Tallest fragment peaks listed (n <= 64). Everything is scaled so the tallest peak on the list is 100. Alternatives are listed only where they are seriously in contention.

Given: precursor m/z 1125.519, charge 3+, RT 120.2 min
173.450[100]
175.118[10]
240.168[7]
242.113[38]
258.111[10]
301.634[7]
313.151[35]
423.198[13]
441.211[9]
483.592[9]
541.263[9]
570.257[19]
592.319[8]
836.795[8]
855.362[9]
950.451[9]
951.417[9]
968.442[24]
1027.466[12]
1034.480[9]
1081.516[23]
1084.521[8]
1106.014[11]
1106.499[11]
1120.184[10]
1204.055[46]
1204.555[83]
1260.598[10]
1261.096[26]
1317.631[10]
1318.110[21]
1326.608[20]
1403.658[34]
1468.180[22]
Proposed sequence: [+27.9949]-VNAQEGNNLPVSAFVDYSDGSTPSGSSAYEKR, probability 0.35
Assigned peaks: 175.118 [y(1)], 1081.516 [y(10)], 541.263 [y(10) 2+], 1326.608 [y(13)], 1106.014 [y(21) 2+], 1204.055 [y(23) 2+], 1260.598 [y(24) 2+], 1317.631 [y(25) 2+], 242.113 [b(2)], 313.151 [b(3)], 441.211 [b(4)], 570.257 [b(5)], 855.362 [b(8)], 968.442 [b(9)], 423.198 [b(4)-H2O], 950.451 [b(9)-H2O], 951.417 [b(9)-NH3], 1204.555 [y(23) 2+ iso1], 1261.096 [y(24) 2+ iso1]

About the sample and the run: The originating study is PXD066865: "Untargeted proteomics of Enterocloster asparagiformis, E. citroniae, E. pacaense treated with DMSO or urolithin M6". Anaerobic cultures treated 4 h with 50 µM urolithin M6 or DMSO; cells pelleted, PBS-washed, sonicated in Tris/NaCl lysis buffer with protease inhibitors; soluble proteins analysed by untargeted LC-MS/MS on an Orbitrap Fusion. Conditions of this sample: material: cell lysate; treatment: vehicle (DMSO); time: 4 h. For digestion, trypsin was used. The peptides were measured on Orbitrap Fusion.